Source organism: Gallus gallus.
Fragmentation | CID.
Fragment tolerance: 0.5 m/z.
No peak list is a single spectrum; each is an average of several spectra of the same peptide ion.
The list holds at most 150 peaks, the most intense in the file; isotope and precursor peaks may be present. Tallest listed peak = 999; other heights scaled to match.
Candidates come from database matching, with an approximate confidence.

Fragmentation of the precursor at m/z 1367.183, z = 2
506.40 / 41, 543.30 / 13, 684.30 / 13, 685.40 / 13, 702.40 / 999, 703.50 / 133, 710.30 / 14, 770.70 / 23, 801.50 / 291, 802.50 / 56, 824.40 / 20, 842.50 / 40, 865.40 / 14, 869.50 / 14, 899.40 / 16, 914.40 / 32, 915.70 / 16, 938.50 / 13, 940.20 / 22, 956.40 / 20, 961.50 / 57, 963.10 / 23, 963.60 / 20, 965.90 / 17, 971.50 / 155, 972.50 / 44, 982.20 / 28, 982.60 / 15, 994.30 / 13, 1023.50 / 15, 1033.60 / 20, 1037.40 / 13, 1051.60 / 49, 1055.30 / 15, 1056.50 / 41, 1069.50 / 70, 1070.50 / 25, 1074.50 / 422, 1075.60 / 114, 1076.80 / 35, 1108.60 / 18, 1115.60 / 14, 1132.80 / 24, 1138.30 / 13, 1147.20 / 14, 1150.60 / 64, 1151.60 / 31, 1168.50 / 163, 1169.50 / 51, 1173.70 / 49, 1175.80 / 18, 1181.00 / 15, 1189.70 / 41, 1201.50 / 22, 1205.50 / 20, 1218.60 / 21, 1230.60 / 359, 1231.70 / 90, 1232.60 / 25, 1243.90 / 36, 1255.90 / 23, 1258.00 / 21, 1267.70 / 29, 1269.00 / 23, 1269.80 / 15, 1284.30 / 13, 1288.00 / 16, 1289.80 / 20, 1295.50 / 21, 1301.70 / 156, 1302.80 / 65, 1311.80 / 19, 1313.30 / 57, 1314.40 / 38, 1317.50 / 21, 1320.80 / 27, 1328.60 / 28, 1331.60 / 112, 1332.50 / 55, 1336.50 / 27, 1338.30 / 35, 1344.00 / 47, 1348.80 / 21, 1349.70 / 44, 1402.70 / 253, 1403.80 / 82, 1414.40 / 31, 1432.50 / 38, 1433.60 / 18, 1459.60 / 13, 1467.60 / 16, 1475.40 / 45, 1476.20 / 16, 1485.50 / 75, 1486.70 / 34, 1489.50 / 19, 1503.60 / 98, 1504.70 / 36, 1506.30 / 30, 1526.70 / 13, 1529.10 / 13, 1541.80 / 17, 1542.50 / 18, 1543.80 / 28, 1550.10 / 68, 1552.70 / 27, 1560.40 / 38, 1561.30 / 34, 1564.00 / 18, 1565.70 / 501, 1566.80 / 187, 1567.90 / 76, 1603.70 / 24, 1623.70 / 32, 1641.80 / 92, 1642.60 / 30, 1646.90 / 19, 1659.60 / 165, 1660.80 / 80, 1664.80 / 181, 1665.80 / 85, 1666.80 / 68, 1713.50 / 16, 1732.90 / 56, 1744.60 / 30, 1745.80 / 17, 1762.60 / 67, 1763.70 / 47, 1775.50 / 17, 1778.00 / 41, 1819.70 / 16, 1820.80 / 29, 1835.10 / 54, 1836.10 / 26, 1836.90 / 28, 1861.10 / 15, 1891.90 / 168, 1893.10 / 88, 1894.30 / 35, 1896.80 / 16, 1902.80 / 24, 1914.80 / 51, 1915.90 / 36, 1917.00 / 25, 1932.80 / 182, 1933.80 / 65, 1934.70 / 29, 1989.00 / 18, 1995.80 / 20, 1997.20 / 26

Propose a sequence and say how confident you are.
GEADAVALDGGLVYTAGVCGLVPVMAER 99%

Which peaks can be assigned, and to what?
y6 702.40
y6 isotope 703.50
y7 801.50
y7 isotope 802.50
y8 914.40
y9 971.50
y9 isotope 972.50
y10-H2O 1056.50
b12 1069.50
b12 isotope 1070.50
y10 1074.50
y10 isotope 1075.60
b13-H2O 1150.60
b13-H2O isotope 1151.60
b13 1168.50
b13 isotope 1169.50
y11 1173.70
y12 1230.60
y12 isotope 1231.70
y13 1301.70
y13 isotope 1302.80
b14 1331.60
b14 isotope 1332.50
y14 1402.70
y14 isotope 1403.80
b16 1503.60
b16 isotope 1504.70
y15 1565.70
y15 isotope 1566.80
b18-H2O 1641.80
b18 1659.60
y16 1664.80
y16 isotope 1665.80
y17 1778.00
y19 1891.90
y19 isotope 1893.10
b21-H2O 1914.80
b21-H2O isotope 1915.90
b21 1932.80
b21 isotope 1933.80

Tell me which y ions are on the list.
y6, y7, y8, y9, y10, y11, y12, y13, y14, y15, y16, y17 and y19.